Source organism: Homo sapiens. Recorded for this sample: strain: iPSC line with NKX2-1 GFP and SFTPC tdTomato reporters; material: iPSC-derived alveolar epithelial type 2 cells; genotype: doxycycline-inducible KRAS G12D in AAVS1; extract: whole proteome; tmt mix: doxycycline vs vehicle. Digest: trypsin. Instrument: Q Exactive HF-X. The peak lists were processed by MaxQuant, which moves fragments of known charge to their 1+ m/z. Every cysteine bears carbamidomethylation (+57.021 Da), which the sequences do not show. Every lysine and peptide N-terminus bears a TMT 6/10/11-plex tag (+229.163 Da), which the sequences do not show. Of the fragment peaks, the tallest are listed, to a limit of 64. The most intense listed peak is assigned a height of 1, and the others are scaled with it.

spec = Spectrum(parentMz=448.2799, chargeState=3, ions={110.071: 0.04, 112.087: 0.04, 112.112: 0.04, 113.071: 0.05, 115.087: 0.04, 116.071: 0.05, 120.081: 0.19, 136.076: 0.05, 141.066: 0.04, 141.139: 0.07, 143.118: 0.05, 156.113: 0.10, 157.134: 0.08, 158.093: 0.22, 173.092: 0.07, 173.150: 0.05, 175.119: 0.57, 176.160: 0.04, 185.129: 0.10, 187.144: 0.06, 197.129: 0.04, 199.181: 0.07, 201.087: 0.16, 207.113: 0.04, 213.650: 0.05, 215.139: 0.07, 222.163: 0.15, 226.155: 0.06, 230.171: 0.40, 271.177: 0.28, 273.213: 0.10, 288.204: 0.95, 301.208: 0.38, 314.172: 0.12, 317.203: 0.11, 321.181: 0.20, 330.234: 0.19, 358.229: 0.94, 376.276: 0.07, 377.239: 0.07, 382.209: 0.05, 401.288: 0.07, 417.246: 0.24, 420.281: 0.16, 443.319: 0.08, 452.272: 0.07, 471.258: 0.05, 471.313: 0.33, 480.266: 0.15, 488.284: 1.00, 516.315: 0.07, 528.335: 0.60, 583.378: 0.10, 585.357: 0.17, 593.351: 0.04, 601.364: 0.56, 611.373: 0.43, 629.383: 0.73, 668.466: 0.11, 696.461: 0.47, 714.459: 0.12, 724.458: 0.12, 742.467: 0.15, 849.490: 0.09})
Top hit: QIGTLLAELR [99%]
Mods: only the fixed ones | Chemical formula: C57[13C]4H108N15[15N]O17 | Monoisotopic mass: 1341.8183 Da | Error: -0.3 ppm | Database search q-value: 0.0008 | Measured neutral mass: 1341.818 Da | Stretches of unproven order: none
Ion assignments: y4 = 488.28; y2 = 288.20; b1 = 358.23; b4 = 629.38; b3 = 528.34; y1 = 175.12; y5 = 601.36; b4-H2O = 611.37; tag ion = 230.17; b2 = 471.31; y2-NH3 = 271.18; y3 = 417.25; y1-NH3 = 158.09; a1 = 330.23; AE internal = 201.09; b5 = 742.47; LAE internal = 314.17; y6 = 714.46; b5-H2O = 724.46; LA internal = 185.13; a2 = 443.32; LA-CO internal = 157.13; TL internal = 215.14; AE-CO internal = 173.09; TL-CO internal = 187.14; y4-NH3 = 471.26; TL-H2O internal = 197.13; imm. R-NH3 = 112.09